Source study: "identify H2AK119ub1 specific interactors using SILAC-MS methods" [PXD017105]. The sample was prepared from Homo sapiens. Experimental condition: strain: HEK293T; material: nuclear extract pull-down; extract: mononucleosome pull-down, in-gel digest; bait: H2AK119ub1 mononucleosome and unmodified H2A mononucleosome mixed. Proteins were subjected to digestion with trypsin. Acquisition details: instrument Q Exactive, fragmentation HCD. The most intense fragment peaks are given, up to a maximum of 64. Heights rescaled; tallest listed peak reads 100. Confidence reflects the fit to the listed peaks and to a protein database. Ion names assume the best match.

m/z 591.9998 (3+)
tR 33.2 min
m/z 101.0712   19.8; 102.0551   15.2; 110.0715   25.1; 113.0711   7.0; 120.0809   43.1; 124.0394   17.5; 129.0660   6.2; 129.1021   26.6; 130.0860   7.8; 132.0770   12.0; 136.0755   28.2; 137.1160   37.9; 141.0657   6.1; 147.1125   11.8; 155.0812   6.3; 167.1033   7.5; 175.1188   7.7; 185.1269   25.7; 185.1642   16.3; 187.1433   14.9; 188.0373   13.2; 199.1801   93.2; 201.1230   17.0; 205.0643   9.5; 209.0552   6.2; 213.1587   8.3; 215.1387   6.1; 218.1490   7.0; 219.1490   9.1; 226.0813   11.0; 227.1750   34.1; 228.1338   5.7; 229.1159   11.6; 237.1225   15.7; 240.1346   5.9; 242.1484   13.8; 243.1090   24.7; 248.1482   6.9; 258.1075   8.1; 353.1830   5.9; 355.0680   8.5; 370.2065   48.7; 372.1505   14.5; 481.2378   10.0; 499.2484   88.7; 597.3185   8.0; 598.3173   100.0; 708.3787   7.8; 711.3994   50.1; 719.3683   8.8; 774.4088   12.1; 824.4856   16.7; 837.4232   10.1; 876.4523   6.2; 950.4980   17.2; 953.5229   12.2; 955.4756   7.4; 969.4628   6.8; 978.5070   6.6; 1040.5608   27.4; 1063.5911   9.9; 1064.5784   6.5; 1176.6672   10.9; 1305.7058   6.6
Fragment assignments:
185.13,y1
242.15,y2
370.21,y3
499.25,y4
711.40,y6
824.49,y7
953.52,y8
1040.56,y9
1305.71,y11
774.41,y13^2
227.18,b2
598.32,b5
950.50,b8
1063.59,b9
1176.67,b10
353.18,y3-NH3
481.24,y4-H2O
708.38,y12-H2O^2
199.18,a2
185.16,int(LV-CO)
201.12,int(VE-CO)
213.16,int(LV)
228.13,int(LN)
229.12,int(VE)
243.11,int(NQ)
258.11,int(QE)
372.15,int(NQE)
101.07,imm. Q
102.06,imm. E
Peptide: LLNQEK[Label:13C(6)15N(2)]SELLVEQGR[Label:13C(6)15N(4)] (near certain, 99%)
Modifications: a heavy SILAC label on K6 and a heavy SILAC label on R15
Theoretical neutral mass: 1772.9751 Da
Precursor mass error: +1.4 ppm
Bond coverage: 12 of 14
Taxon: Homo sapiens
Order not fixed by the main ion series: N3-Q4